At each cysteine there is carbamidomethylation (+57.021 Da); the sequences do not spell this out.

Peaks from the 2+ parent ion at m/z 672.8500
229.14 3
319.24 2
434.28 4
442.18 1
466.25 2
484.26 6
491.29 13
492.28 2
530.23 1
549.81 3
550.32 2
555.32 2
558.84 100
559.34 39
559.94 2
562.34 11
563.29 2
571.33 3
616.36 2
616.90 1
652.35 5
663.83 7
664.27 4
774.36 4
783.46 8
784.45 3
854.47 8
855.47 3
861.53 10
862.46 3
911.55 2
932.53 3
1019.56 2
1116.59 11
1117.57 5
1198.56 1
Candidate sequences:
* IDPSASVLAGDATK - 99%
PTMs: none
Mass error: -5.8 ppm
Matched intensity: 81%
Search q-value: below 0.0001
Organism: Prymnesium parvum
Observed mass: 1343.685 Da
Fragment annotation: 229.14 b2, 319.24 y3, 434.28 y4, 466.25 b5-18, 484.26 b5, 491.29 y5, 492.28 y5 M+1, 549.81 y12-18(2+), 558.84 y12(2+), 562.34 y6, 563.29 y6 M+1, 571.33 b6, 616.36 y13(2+), 652.35 b7-18, 663.83 p-18(2+), 774.36 y8, 783.46 b8, 784.45 b8 M+1, 854.47 b9, 855.47 b9 M+1, 861.53 y9, 862.46 y9 M+1, 911.55 b10, 932.53 y10, 1019.56 y11, 1116.59 y12, 1117.57 y12 M+1, 1198.56 b13

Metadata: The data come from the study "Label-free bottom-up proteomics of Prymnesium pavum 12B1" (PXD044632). organism=Prymnesium parvum. Recorded for this sample: strain: 12B1; material: lyophilized cell pellet; extract: tryptic peptides (urea/SDS lysate). Enzymatic digestion was performed using trypsin. Fragmentation was carried out by CID, with Orbitrap Fusion as the instrument. Fragment m/z values are accurate only to about 0.5.